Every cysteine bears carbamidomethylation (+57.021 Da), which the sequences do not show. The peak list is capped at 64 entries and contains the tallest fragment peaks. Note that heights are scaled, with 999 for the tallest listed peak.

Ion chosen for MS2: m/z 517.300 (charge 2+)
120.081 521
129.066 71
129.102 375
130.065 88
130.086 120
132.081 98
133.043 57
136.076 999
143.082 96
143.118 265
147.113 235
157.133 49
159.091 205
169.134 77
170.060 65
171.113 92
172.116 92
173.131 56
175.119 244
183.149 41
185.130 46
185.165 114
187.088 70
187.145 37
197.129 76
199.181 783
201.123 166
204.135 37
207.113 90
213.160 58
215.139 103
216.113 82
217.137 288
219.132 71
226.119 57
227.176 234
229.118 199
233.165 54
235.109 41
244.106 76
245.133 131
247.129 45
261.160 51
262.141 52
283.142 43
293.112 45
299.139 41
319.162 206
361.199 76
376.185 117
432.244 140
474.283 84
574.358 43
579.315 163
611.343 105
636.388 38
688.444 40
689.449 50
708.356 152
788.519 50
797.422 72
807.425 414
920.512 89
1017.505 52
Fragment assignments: y1 +K = 147.113, y2 +D = 262.141, y3 +G = 319.162, y4 +L = 432.244, y5 +F = 579.315, y6 +E = 708.356, y7 +V = 807.425, y8 +I = 920.512, b2 +II = 227.176, y1-H2O = 129.102, y1-NH3 = 130.086, a2 = 199.181, VEF internal = 376.185, F immonium = 120.081
Best match: IIVEFLGDK
How sure: confident
PTMs: none
Elemental formula: C49H80N10O14
Calculated monoisotopic mass: 1032.5855 Da
Share of listed intensity explained: 41%
Cleavages seen: 8 of 8
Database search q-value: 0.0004
Organism: Gallus gallus
Stretches of unproven order: none

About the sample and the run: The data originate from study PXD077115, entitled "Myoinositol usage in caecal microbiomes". Source organism: Gallus gallus. The study asks how gut bacteria of laying hens use myo-inositol, using anaerobic enrichment cultures from ileal and caecal digesta of three hens grown in minimal medium without myo-inositol, with unlabelled myo-inositol or with 13C-labelled myo-inositol. Cultures were sampled over a 36 h time course for metaproteomics with protein stable-isotope probing and 13C-NMR metabolomics. The sample: material: enrichment culture cell pellet from caecal digesta; treatment: 13C-labelled myo-inositol, 1 mM; dose: 1 mM; time: 8 hour incubation; medium: anaerobic minimal medium, 39 °C. The enzyme used for digestion was trypsin. Run on Q Exactive HF, fragmented with HCD.